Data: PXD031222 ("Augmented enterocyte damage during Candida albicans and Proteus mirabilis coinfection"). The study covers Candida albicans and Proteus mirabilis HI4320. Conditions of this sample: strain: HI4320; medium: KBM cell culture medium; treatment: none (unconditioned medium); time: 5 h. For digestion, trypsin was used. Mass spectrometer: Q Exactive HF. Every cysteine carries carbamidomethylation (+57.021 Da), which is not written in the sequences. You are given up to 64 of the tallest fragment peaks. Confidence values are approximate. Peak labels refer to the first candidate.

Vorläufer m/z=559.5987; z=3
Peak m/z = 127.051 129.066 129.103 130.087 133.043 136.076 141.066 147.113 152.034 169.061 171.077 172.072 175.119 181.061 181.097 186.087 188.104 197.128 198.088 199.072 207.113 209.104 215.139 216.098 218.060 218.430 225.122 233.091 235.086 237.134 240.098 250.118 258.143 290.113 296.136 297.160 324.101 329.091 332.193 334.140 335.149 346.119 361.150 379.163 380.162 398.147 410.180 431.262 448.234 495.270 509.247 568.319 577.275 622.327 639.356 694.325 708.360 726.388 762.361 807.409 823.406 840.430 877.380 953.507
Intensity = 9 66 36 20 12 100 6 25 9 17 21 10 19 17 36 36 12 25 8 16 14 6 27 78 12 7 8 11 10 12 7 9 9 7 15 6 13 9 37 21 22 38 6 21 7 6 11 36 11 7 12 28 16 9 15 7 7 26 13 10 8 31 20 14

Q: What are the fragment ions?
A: 147.113 -> y1 +K, 332.193 -> y3 +GQ, 431.262 -> y4 +V, 568.319 -> y5 +H, 639.356 -> y6 +A, 726.388 -> y7 +S, 840.430 -> y8 +N, 953.507 -> y9 +L, 216.098 -> b2 +TN, 379.163 -> b3 +Y, 129.103 -> y1-H2O, 130.087 -> y1-NH3, 258.143 -> y2-NH3, 622.327 -> y6-NH3, 823.406 -> y8-NH3, 198.088 -> b2-H2O, 199.072 -> b2-NH3, 361.150 -> b3-H2O, 188.104 -> a2, 186.087 -> internal-GQ, 209.104 -> internal-AH, 218.060 -> internal-CG, 237.134 -> internal-HV, 296.136 -> internal-SAH, 324.101 -> internal-YC, 346.119 -> internal-CGQ, 410.180 -> internal-NSAH, 133.043 -> immonium C(cam), 136.076 -> immonium Y

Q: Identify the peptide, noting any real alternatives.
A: TNYCGQLNSAHVGQK [confident]

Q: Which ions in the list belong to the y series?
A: y1, y3, y4, y5, y6, y7, y8 and y9.

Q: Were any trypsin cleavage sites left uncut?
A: Missed sites: 0.